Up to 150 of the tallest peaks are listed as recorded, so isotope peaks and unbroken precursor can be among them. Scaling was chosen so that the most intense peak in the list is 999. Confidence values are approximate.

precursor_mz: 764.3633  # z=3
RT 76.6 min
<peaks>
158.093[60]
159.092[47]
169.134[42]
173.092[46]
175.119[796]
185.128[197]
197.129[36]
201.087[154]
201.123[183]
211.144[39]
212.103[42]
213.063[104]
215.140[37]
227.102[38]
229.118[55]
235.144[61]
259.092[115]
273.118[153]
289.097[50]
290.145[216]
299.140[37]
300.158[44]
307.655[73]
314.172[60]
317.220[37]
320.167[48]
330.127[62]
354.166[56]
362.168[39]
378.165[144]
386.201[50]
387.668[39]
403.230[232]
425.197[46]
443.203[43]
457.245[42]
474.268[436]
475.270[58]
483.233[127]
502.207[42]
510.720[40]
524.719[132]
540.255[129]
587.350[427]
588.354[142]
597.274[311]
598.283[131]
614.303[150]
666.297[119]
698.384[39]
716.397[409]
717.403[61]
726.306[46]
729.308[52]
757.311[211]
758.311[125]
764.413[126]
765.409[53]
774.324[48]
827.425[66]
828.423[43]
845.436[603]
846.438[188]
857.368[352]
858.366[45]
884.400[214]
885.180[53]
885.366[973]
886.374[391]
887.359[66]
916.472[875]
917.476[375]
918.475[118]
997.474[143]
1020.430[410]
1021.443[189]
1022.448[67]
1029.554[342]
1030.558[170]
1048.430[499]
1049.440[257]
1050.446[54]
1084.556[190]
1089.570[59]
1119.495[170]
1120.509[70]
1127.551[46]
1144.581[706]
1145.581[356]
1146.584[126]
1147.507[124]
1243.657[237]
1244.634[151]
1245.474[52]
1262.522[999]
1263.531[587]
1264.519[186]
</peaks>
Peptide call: RYYGGC(cam)QYVDIAEQ(deam)LAIDR
Confidence in the match: 0.99
Runners-up: none found
Formula: C100H151N27O33S
Calculated monoisotopic mass: 2290.0688 Da
Mass error: -0.3 ppm
Matched intensity: 85%
Observed mass: 2290.068 Da
Peak identities: 1262.522 [b10], 885.366 [b7], 916.472 [y8], 175.119 [y1], 1144.581 [y10], 845.436 [y7], 1263.531 [b10 isotope], 1048.430 [b8], 474.268 [y4], 587.350 [y5], 1020.430 [a8], 716.397 [y6], 886.374 [b7 isotope], 917.476 [y8 isotope], 1145.581 [y10 isotope], 857.368 [a7], 1029.554 [y9], 597.274 [b5], 1049.440 [b8 isotope], 1243.657 [y11], 403.230 [y3], 290.145 [y2], 757.311 [b6], 185.128 [int IA], 1021.443 [a8 isotope], 846.438 [y7 isotope], 201.123 [int DI-CO], 1119.495 [a9], 1030.558 [y9 isotope], 201.087 [int AE], 273.118 [y2-NH3], 378.165 [int YVD], 588.354 [y5 isotope], 524.719 [b8++], 598.283 [b5 isotope], 540.255 [b4], 483.233 [b3], 1146.584 [y10 2nd isotope], 758.311 [b6 isotope], 1147.507 [b9], 918.475 [y8 2nd isotope], 259.092 [int EQ(deam)], 1022.448 [a8 2nd isotope], 827.425 [y7-H2O], 330.127 [int AEQ(deam)], 717.403 [y6 isotope], 158.093 [y1-NH3], 314.172 [int IAE], 475.270 [y4 isotope], 229.118 [int DI], 1050.446 [b8 2nd isotope], 386.201 [y3-NH3], 289.097 [int C(cam)Q], 320.167 [b2], 1127.551 [y10-NH3], 173.092 [int AE-CO], 858.366 [a7 isotope], 828.423 [y7-H2O isotope], 457.245 [y4-NH3], 698.384 [y6-H2O], 299.140 [b5++]

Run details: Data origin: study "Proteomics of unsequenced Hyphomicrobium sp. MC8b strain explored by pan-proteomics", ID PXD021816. The sample originates from Hyphomicrobium sp. MC8b. Recorded for this sample: strain: MC8b; material: cells; medium: mineral minimal medium; time: exponential phase; genome: PRJEB40967. The peptides result from digestion with trypsin. The instrument used was Q Exactive HF.